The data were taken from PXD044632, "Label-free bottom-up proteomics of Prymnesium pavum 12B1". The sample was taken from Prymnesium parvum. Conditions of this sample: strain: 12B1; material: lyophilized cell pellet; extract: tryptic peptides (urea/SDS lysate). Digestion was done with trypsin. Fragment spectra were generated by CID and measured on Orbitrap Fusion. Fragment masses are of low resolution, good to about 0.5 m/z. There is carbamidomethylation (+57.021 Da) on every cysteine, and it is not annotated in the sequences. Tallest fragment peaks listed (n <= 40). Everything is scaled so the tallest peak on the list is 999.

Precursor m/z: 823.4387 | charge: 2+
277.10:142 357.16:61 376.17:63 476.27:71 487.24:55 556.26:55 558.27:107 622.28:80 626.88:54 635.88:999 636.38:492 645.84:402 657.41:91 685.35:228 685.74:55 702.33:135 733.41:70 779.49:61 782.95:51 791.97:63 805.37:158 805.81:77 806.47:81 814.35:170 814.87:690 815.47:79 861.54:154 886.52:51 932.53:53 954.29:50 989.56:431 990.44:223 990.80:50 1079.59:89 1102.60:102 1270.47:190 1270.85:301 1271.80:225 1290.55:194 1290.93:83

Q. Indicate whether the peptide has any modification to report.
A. Negative.

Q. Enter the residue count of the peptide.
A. A total of 15 residues.

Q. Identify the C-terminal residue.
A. Lysine [K].

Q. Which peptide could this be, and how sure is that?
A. FEVPAIGAQESLEKK
How sure: confident
Runners-up: none found

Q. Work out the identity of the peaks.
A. 277.10 is b2, 376.17 is b3, 626.88 is y12-H2O²⁺, 635.88 is y12²⁺, 657.41 is b6, 685.35 is y13²⁺, 733.41 is y6, 814.87 is precursor-H2O²⁺, 861.54 is y7, 932.53 is y8, 989.56 is y9, 990.44 is y9 iso1, 1102.60 is y10, 1270.85 is y12, 1271.80 is y12 iso1

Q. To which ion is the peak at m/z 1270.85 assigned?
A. Ion: y12. m/z: 1270.85. Corresponds to the last 12 residues (PAIGAQESLEKK), charge 1+.